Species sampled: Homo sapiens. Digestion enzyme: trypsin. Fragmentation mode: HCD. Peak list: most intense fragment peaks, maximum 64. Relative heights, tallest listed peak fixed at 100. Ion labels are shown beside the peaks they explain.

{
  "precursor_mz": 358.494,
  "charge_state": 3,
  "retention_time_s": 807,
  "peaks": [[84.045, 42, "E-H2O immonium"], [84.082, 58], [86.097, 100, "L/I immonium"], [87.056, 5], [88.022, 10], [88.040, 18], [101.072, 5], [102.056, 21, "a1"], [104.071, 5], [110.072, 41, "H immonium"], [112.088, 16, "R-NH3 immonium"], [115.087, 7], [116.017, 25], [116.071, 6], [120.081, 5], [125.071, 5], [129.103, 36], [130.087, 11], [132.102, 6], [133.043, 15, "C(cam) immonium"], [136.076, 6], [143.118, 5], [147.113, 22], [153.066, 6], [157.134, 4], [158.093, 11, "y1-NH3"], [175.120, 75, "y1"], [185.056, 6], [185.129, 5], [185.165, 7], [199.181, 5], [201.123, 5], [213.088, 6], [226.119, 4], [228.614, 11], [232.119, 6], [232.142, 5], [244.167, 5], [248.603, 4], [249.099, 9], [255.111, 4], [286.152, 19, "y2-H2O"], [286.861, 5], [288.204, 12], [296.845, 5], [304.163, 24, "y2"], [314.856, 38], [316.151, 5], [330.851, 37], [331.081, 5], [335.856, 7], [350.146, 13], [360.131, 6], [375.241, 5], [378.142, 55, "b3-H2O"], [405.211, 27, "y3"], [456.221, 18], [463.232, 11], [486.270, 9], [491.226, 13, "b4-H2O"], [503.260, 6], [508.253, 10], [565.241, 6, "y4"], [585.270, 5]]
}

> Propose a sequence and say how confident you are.
1. EEHLC(cam)TQ(deam)R (0.98)

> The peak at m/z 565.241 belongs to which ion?
m/z 565.241: y4, the last 4 residues (CTQR), charge 1+.

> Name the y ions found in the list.
y1, y2, y3 and y4.

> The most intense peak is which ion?
The annotation at m/z 86.097 is L/I immonium, which stands for the immonium ion of leucine or isoleucine.